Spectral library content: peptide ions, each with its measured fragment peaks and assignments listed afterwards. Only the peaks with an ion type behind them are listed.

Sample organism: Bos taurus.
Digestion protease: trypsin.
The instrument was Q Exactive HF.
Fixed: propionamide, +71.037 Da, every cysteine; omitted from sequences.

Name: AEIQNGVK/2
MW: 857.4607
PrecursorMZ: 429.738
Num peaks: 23
72.0813 34 Imm-V
84.0449 15 Imm-E-H2O
84.0811 38 Imm-K-NH3
86.0968 91 Imm-L/I
101.0712 15 Imm-Q
102.0553 31 Imm-E
129.1022 33 y1-H2O
130.0866 12 y1-NH3
147.1125 34 y1
173.0919 100 a2
201.0869 72 b2
242.1494 7 int. IQ
271.1406 9 int. NGV
303.2024 11 y3
329.6980 10 y6²⁺
400.2178 3 y4-NH3
417.2451 27 y4
420.7348 33 precursor-H2O²⁺
528.2795 16 y5-NH3
545.3033 28 y5
641.3577 4 y6-NH3
658.3854 56 y6
787.4226 4 y7
Estimated confidence: 0.99

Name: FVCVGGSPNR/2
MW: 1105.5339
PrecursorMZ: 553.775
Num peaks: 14
120.0810 51 Imm-F
175.1186 8 y1
219.1489 78 a2
246.1265 30 int. VC-CO
247.1431 21 b2
274.1200 17 int. VC
369.1888 8 y3-NH3
386.2101 8 y3
421.1881 20 b3
430.7045 11 y8²⁺
530.2684 9 y5
587.2892 100 y6
686.3610 43 y7
860.4034 68 y8
Estimated confidence: 0.99

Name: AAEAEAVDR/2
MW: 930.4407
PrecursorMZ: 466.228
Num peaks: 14
72.0813 100 Imm-V
84.0447 15 Imm-E-H2O
88.0392 7 Imm-D
102.0551 23 Imm-E
115.0865 25 a2
143.0814 31 b2
158.0921 6 y1-NH3
175.1186 28 y1
272.1258 14 b3
290.1442 6 y2
460.2483 19 y4
589.2946 16 y5
660.3309 18 y6
789.3674 8 y7
Estimated confidence: 0.99

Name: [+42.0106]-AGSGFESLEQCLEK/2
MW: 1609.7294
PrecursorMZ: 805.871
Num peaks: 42
114.0551 8 b1
120.0808 44 Imm-F
129.1023 15 y1-H2O
130.0860 16 y1-NH3
147.1128 25 y1
171.0757 19 b2
177.1021 13 int. GF-CO
205.0972 8 int. GF
230.1127 15 a3
240.0982 28 b3-H2O
249.1237 6 int. FE-CO
258.1087 23 b3
258.1448 17 y2-H2O
276.1576 20 y2
277.1186 20 int. FE
297.1194 100 b4-H2O
315.1297 73 b4
334.1397 10 int. GFE
364.1484 5 int. FES
389.2376 15 y3
416.1939 6 int. QCL
421.1732 6 int. SGFE
434.2020 11 a5
444.1833 5 b5-H2O
462.1986 27 b5
545.2355 5 int. LEQC
563.2867 43 y4
573.2267 8 b6-H2O
591.2386 6 b6
660.2698 8 b7-H2O
673.3279 5 y5-H2O
674.3129 10 y5-NH3
691.3398 31 y5
802.3721 10 y6-H2O
820.3849 58 y6
933.4695 34 y7
1002.4998 5 y8-H2O
1020.5013 89 y8
1131.5266 15 y9-H2O
1149.5442 55 y9
1296.6036 11 y10
1353.6396 15 y11
Estimated confidence: 0.99

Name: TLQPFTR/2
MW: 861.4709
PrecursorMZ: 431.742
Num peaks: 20
70.0655 12 Imm-P
74.0606 9 a1
84.0446 17 Imm-Q-NH3
86.0967 40 Imm-L/I
101.0711 61 Imm-Q
120.0807 18 Imm-F
175.1187 19 y1
187.1440 100 a2
215.1391 24 b2
242.1496 5 int. LQ
259.1407 2 y2-NH3
260.6474 4 y4²⁺
276.1658 6 y2
315.6707 34 y5-H2O²⁺
423.2323 8 y3
503.2644 3 y4-NH3
520.2869 76 y4
630.3342 5 y5-H2O
631.3228 11 y5-NH3
648.3433 20 y5
Estimated confidence: 0.99